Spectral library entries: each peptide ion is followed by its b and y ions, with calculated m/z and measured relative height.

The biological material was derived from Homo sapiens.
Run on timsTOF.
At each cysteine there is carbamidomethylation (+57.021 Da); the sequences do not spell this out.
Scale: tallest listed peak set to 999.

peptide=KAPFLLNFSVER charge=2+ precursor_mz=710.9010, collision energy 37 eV
mz=444.26 int=121 b4, mz=637.33 int=474 y5, mz=751.37 int=413 y6, mz=864.46 int=818 y7, mz=977.54 int=95 y8,
mz=1117.64 int=344 b10, mz=1124.61 int=999 y9, mz=1221.66 int=594 y10, mz=1292.70 int=517 y11

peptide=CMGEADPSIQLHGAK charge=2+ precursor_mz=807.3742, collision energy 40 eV
mz=292.08 int=999 b2, mz=349.10 int=423 b3, mz=412.23 int=903 y4, mz=525.31 int=826 y5, mz=549.18 int=826 b5,
mz=653.37 int=173 y6, mz=664.21 int=672 b6, mz=848.29 int=577 b8, mz=853.49 int=384 y8, mz=950.54 int=864 y9,
mz=1065.57 int=192 y10, mz=1089.43 int=519 b10, mz=1136.61 int=480 y11, mz=1339.58 int=999 b12

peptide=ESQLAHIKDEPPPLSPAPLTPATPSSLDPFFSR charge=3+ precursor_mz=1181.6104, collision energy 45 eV
mz=624.81 int=480 b11^2+, mz=653.34 int=524 y5, mz=666.32 int=547 b6, mz=711.36 int=50 y13^2+, mz=866.95 int=402 y16^2+,
mz=905.97 int=391 b17^2+, mz=907.50 int=195 b8, mz=950.99 int=352 y18^2+, mz=1011.04 int=296 b19^2+, mz=1061.56 int=212 b20^2+,
mz=1151.57 int=262 b10, mz=1196.13 int=368 b23^2+, mz=1196.63 int=999 y23^2+, mz=1421.71 int=112 y13, mz=1445.75 int=195 b28^2+

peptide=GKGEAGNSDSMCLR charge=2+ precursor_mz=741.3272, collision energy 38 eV
mz=372.19 int=809 b4, mz=443.22 int=676 b5, mz=448.23 int=302 y3, mz=500.25 int=415 b6, mz=579.27 int=542 y4,
mz=614.29 int=450 b7, mz=666.31 int=514 y5, mz=701.32 int=176 b8, mz=781.33 int=352 y6, mz=816.35 int=999 b9,
mz=868.37 int=394 y7, mz=982.41 int=317 y8, mz=1039.43 int=204 y9, mz=1110.47 int=218 y10, mz=1194.45 int=134 b12,
mz=1296.53 int=148 y12

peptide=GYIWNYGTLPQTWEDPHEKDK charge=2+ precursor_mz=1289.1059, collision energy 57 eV
mz=334.18 int=496 b3, mz=390.23 int=320 y3, mz=634.30 int=999 b5, mz=656.34 int=359 y5, mz=753.39 int=450 y6,
mz=797.36 int=526 b6, mz=854.38 int=69 b7, mz=868.42 int=153 y7, mz=997.46 int=656 y8, mz=1068.51 int=297 b9,
mz=1183.54 int=557 y9, mz=1509.70 int=854 y12

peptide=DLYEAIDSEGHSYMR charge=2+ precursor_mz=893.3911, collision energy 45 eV
mz=306.16 int=500 y2, mz=392.18 int=682 b3, mz=521.22 int=999 b4, mz=556.25 int=891 y4, mz=592.26 int=575 b5,
mz=693.31 int=166 y5, mz=705.35 int=566 b6, mz=966.41 int=358 y8, mz=1081.44 int=391 y9, mz=1194.52 int=83 y10,
mz=1265.56 int=458 y11, mz=1394.60 int=175 y12

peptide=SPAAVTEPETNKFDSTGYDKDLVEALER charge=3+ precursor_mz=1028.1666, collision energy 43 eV
mz=327.17 int=797 b4, mz=426.23 int=989 b5, mz=527.28 int=757 b6, mz=617.33 int=616 y5, mz=656.33 int=565 b7,
mz=798.40 int=646 y14^2+, mz=993.49 int=999 y17^2+, mz=1184.05 int=717 b22^2+, mz=1214.09 int=424 y21^2+, mz=1449.70 int=101 y26^2+

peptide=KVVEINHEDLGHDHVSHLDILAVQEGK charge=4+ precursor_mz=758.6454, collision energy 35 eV
mz=228.17 int=999 b2, mz=327.24 int=518 b3, mz=461.24 int=466 y4, mz=560.30 int=215 y5, mz=617.82 int=740 b11^2+,
mz=631.34 int=414 y6, mz=683.41 int=466 b6, mz=744.43 int=577 y7, mz=773.42 int=969 y14^2+, mz=857.51 int=81 y8,
mz=972.54 int=851 y9, mz=1064.54 int=74 b9, mz=1085.62 int=355 y10, mz=1309.71 int=444 y12

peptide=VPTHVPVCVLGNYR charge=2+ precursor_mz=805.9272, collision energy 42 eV
mz=435.24 int=518 b4, mz=509.25 int=348 y4, mz=534.30 int=321 b5, mz=622.33 int=580 y5, mz=881.43 int=553 y7,
mz=1077.55 int=999 y9, mz=1176.62 int=294 y10

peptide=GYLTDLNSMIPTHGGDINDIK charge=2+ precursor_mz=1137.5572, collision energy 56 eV
mz=334.18 int=238 b3, mz=435.22 int=655 b4, mz=550.25 int=318 b5, mz=602.35 int=827 y5, mz=774.40 int=192 y7,
mz=777.38 int=337 b7, mz=831.42 int=370 y8, mz=864.41 int=291 b8, mz=968.48 int=311 y9, mz=995.45 int=999 b9,
mz=1166.58 int=370 y11, mz=1279.66 int=152 y12, mz=1410.70 int=218 y13

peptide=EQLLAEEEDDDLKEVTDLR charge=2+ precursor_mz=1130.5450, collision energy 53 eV
mz=258.11 int=383 b2, mz=371.19 int=999 b3, mz=403.23 int=872 y3, mz=555.31 int=330 b5, mz=603.35 int=765 y5,
mz=732.39 int=786 y6, mz=813.40 int=117 b7, mz=973.57 int=436 y8, mz=1203.62 int=213 y10, mz=1318.65 int=723 y11,
mz=1528.70 int=574 b13

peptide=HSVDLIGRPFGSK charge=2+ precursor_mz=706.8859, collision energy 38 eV
mz=225.10 int=999 b2, mz=291.17 int=537 y3, mz=324.17 int=575 b3, mz=439.19 int=500 b4, mz=535.29 int=405 y5,
mz=552.28 int=726 b5, mz=665.36 int=443 b6, mz=691.39 int=575 y6, mz=722.38 int=490 b7, mz=748.41 int=500 y7,
mz=861.49 int=189 y8, mz=878.48 int=782 b8, mz=974.58 int=716 y9, mz=1089.61 int=245 y10, mz=1188.67 int=424 y11,
mz=1275.71 int=368 y12

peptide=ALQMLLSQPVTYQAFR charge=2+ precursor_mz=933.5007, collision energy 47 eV
mz=313.19 int=721 b3, mz=393.22 int=534 y3, mz=444.23 int=846 b4, mz=521.28 int=347 y4, mz=557.31 int=333 b5,
mz=670.40 int=555 b6, mz=684.35 int=215 y5, mz=757.43 int=486 b7, mz=785.39 int=562 y6, mz=884.46 int=62 y7,
mz=885.49 int=999 b8, mz=981.52 int=902 y8, mz=982.54 int=618 b9, mz=1109.57 int=493 y9, mz=1196.61 int=90 y10,
mz=1309.69 int=264 y11, mz=1422.77 int=361 y12

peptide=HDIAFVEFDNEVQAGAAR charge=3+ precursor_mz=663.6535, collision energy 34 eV
mz=253.09 int=250 b2, mz=366.18 int=338 b3, mz=374.21 int=555 y4, mz=437.21 int=430 b4, mz=445.25 int=386 y5,
mz=573.31 int=999 y6, mz=584.28 int=235 b5, mz=589.28 int=330 y11^2+, mz=659.29 int=334 b11^2+, mz=672.38 int=716 y7,
mz=683.35 int=400 b6, mz=801.42 int=386 y8, mz=808.37 int=261 b14^2+, mz=812.39 int=422 y15^2+, mz=812.39 int=294 b7,
mz=915.46 int=246 y9, mz=959.46 int=180 b8, mz=1030.49 int=169 y10, mz=1074.49 int=257 b9, mz=1177.56 int=323 y11,
mz=1188.53 int=301 b10, mz=1317.57 int=231 b11